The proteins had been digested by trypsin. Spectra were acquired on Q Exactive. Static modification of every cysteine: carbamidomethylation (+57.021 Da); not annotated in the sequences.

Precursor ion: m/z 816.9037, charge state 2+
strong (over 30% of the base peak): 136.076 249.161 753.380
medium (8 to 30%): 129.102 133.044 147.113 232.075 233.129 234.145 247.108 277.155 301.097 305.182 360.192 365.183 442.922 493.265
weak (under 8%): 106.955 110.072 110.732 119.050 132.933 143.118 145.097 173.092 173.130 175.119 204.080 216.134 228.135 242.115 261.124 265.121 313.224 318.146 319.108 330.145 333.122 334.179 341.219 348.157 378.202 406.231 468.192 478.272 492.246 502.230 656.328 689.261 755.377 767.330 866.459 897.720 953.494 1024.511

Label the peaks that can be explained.
y1 +K = 147.113, y2 +S = 234.145, y3 +A = 305.182, y4 +T = 406.231, y5 +S = 493.265, y6 +Y = 656.328, y7 +P = 753.380, y8 +L = 866.459, y9 +S = 953.494, b2 +LY = 277.155, b3 +T = 378.202, b7 = 767.330, y1-H2O = 129.102, y2-H2O = 216.134, b3-H2O = 360.192, a2 = 249.161, int(TA-CO) = 145.097, int(TA) = 173.092, int(AC-CO) = 204.080, int(AC) = 232.075, int(PY-CO) = 233.129, int(YT-H2O) = 247.108, int(PY) = 261.124, int(YT) = 265.121, int(CAS-H2O) = 301.097, int(CAS) = 319.108, int(PYS-H2O) = 330.145, int(TAC) = 333.122, int(PYS) = 348.157, immonium C(cam) = 133.044, immonium Y = 136.076

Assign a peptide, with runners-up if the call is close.
  LYTACASLPYSTASK 99%

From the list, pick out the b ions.
b2, b3 and b7.

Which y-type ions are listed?
y1, y2, y3, y4, y5, y6, y7, y8 and y9.

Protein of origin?
AAA-ATPase-like domain-containing protein (TPHV1_40173, A0A0B7H0A8, Treponema phagedenis), residues 443 to 457.